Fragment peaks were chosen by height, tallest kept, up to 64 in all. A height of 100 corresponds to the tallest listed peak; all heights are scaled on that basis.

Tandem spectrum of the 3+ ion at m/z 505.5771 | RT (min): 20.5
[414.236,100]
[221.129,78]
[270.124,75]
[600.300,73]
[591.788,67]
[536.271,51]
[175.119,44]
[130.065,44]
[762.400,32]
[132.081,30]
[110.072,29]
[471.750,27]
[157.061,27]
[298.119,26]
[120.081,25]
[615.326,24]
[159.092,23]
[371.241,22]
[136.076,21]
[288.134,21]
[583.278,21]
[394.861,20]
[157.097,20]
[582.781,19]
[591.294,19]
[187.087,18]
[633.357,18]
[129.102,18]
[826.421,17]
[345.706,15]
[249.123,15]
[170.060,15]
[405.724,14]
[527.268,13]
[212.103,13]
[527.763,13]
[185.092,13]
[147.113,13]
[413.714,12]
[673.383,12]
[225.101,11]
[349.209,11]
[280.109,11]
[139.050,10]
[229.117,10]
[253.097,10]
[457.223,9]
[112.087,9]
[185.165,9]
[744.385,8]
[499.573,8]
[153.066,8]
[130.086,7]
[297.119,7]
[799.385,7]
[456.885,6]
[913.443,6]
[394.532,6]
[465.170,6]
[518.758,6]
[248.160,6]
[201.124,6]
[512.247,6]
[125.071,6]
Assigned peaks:
110.072 → imm. H
112.087 → imm. R-NH3
136.076 → imm. Y
159.092 → imm. W
175.119 → y1+
288.134 → a2+
298.119 → b2-H2O+
345.706 → y5++
371.241 → y3+
405.724 → y6-NH3++
414.236 → y6++
471.750 → y7++
499.573 → precursor-H2O+++
527.268 → y8-H2O++
527.763 → y8-NH3++
536.271 → y8++
591.294 → y9-H2O++
591.788 → y9-NH3++
600.300 → y9++
673.383 → y5-NH3+
Likeliest peptide: EWQEDHYRPVR - very high
Theoretical neutral mass: 1513.7062 Da
Precursor mass error: +2.1 ppm
Matched intensity: 45%
Backbone bonds with an ion: 7 of 10
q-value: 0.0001

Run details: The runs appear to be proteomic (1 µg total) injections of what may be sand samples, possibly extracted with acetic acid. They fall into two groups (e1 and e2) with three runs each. Digestion of the proteins employed trypsin. Spectra were acquired by HCD fragmentation.